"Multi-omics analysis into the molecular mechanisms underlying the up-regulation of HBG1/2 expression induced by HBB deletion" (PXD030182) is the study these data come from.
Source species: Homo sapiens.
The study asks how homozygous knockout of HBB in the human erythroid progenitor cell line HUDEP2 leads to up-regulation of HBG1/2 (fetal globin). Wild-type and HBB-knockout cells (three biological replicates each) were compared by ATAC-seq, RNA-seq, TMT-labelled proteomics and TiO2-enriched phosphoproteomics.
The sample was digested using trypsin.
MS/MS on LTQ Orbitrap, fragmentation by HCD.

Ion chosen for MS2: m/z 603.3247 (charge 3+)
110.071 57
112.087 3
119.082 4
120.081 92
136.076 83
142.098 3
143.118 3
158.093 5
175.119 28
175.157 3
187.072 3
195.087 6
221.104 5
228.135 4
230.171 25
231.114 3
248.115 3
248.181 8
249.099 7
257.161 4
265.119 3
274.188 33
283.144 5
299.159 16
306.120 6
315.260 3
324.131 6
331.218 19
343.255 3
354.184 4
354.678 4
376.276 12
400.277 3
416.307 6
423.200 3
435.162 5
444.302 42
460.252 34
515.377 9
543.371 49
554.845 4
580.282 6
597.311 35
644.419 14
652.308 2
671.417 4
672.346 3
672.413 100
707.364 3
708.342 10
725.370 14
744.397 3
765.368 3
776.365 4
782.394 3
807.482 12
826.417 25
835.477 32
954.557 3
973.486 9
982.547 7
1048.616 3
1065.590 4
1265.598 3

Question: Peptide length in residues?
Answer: Its length is 13 residues.

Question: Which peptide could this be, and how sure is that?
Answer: (+229.16)-TLVEYFTQHGEVR, 99%

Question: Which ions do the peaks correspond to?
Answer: 110.071: immonium H, 112.087: immonium R-NH3, 120.081: immonium F, 136.076: immonium Y, 158.093: y1-NH3, 175.119: y1, 187.072: int(GE), 195.087: int(HG), 230.171: tag ion, 257.161: y2-NH3, 274.188: y2, 299.159: y5^2, 306.120: int(HGE-H2O), 324.131: int(HGE), 331.218: b1, 354.184: y6-H2O^2, 354.678: y6-NH3^2, 416.307: a2, 423.200: int(HGEV), 444.302: b2, 460.252: y4, 515.377: a3, 543.371: b3, 580.282: y5-NH3, 597.311: y5, 644.419: a4, 672.413: b4, 707.364: y6-H2O, 708.342: y6-NH3, 725.370: y6, 807.482: a5, 826.417: y7, 835.477: b5, 954.557: a6, 973.486: y8, 982.547: b6, 1065.590: b7-H2O, 1265.598: y10

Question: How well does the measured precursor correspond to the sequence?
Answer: A theoretical m/z of 603.3229 puts the error at +3.1 ppm.

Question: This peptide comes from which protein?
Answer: DNA-binding protein SMUBP-2 (IGHMBP2, P38935), residues 625 to 637.

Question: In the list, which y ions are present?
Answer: y1, y2, y4, y5, y6, y7, y8 and y10.

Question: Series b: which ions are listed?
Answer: b1, b2, b3, b4, b5 and b6.